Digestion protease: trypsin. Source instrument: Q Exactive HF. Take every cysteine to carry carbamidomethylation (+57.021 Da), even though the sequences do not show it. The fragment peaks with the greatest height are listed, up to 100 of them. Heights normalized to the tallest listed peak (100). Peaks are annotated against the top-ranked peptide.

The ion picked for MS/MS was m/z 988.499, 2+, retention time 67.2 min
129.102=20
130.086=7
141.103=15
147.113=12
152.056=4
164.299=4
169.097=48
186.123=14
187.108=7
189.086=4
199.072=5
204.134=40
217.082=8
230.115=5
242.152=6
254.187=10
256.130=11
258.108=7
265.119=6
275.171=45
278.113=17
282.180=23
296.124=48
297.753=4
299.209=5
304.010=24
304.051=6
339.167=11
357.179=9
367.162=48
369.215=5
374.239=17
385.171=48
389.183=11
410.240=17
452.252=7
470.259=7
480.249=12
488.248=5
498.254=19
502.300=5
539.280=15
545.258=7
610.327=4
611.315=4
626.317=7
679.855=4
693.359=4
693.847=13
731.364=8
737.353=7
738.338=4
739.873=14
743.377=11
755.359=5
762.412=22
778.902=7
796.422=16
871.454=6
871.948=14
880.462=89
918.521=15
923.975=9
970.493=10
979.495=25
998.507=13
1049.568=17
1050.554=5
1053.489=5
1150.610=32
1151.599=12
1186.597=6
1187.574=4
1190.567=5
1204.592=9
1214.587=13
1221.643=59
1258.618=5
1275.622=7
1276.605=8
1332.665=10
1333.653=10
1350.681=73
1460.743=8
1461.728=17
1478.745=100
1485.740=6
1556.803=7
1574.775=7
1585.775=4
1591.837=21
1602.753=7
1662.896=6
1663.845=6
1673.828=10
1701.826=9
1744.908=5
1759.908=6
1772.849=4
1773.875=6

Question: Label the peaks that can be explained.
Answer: 129.102 is y1-H2O | 130.086 is y1-NH3 | 141.103 is internal PA-CO | 147.113 is y1 | 169.097 is internal PA | 186.123 is y2-H2O | 187.108 is y2-NH3 | 189.086 is a2 | 199.072 is b2-H2O | 204.134 is y2 | 217.082 is b2 | 230.115 is internal QE-CO | 242.152 is internal IQ | 256.130 is internal SPA | 258.108 is internal QE | 275.171 is y3 | 282.180 is internal PAI | 296.124 is b3-H2O | 357.179 is a4 | 367.162 is b4-H2O | 369.215 is internal SPAI | 374.239 is y4 | 385.171 is b4 | 389.183 is internal PYQ | 410.240 is internal PAIQ | 470.259 is a5 | 480.249 is b5-H2O | 488.248 is internal PYQV | 498.254 is b5 | 502.300 is y5 | 539.280 is internal PAIQE | 611.315 is y11^2 | 626.317 is b6 | 731.364 is y13-NH3^2 | 737.353 is b7-H2O | 738.338 is b7-NH3 | 739.873 is y13^2 | 755.359 is b7 | 762.412 is y7 | 796.422 is y14^2 | 871.454 is y16-H2O^2 | 871.948 is y16-NH3^2 | 880.462 is y16^2 | 918.521 is y8 | 923.975 is y17^2 | 979.495 is parent-H2O^2 | 1049.568 is y9 | 1150.610 is y10 | 1204.592 is y11-NH3 | 1214.587 is b11 | 1221.643 is y11 | 1332.665 is y12-H2O | 1333.653 is y12-NH3 | 1350.681 is y12 | 1460.743 is y13-H2O | 1461.728 is y13-NH3 | 1478.745 is y13 | 1574.775 is y14-NH3 | 1591.837 is y14 | 1602.753 is b14 | 1662.896 is y15 | 1673.828 is a15 | 1701.826 is b15 | 1759.908 is y16 | 1772.849 is b16

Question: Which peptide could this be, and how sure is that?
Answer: ESPAIQEATMRPYQVAGK
Conf.: 99%

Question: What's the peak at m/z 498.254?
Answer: The signal at m/z 498.254 is annotated b5: the first 5 residues (ESPAI), charge 1+.